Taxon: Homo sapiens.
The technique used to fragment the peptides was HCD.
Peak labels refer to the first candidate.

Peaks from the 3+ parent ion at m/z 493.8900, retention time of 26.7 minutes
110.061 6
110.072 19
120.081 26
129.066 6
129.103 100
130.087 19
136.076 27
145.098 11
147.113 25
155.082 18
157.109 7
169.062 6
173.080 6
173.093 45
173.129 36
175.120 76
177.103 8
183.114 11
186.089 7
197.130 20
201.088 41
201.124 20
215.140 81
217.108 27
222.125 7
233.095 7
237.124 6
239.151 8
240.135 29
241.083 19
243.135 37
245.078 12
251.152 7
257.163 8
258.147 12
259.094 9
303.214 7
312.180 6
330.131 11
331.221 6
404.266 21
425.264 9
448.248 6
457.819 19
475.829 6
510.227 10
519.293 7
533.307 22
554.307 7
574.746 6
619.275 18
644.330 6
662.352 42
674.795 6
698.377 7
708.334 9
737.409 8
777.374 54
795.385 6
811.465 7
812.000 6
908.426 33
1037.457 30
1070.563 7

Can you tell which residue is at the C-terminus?
Arginine (R)

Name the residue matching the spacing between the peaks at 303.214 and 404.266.
The step is 101.052; threonine (T) has residue mass 101.048 and matches it.

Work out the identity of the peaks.
175.120 -> y1 | 303.214 -> y2 | 404.266 -> y3 | 533.307 -> y4 | 662.352 -> y5 | 777.374 -> y6 | 908.426 -> y7 | 1037.457 -> y8 | 619.275 -> y10 2+ | 243.135 -> b2 | 157.109 -> y1-H2O | 258.147 -> y4-H2O 2+ | 644.330 -> y5-H2O | 510.227 -> y8-H2O 2+ | 574.746 -> y9-H2O 2+ | 674.795 -> y11-H2O 2+ | 215.140 -> a2 | 330.131 -> EAE internal

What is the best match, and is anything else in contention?
LEAEEMDEETKR (0.90)